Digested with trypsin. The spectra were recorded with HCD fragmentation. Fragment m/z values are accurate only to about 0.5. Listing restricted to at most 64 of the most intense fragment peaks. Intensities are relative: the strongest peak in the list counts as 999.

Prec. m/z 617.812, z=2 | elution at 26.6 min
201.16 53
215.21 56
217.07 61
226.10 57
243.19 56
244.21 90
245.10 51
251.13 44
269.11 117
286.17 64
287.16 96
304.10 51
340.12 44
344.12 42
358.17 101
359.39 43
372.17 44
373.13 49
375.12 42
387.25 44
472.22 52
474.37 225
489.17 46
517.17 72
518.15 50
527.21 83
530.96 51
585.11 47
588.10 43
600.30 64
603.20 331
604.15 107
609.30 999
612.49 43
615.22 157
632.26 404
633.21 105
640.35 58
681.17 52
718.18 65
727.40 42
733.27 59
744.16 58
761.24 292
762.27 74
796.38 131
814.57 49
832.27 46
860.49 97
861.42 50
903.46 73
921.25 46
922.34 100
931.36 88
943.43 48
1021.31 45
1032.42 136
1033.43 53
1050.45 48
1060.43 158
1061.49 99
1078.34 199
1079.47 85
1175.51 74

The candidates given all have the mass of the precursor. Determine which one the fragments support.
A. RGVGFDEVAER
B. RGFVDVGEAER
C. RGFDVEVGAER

Choice A, RGVGFDEVAER.

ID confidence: very strong, 99%
Marked peaks: y2+ = 304.10, y3+ = 375.12, y4+ = 474.37, y5+ = 603.20, y6+ = 718.18, y8+ = 922.34, y10+ = 1078.34, b5+ = 517.17, b6+ = 632.26, b7+ = 761.24, b8+ = 860.49, b9+ = 931.36, b10+ = 1060.43, y3-NH3+ = 358.17, b6-NH3+ = 615.22, b7-NH3+ = 744.16, a5+ = 489.17, a7+ = 733.27, a10+ = 1032.42, y5+ isotope = 604.15, b6+ isotope = 633.21, b7+ isotope = 762.27, b8+ isotope = 861.42, b10+ isotope = 1061.49, y10+ isotope = 1079.47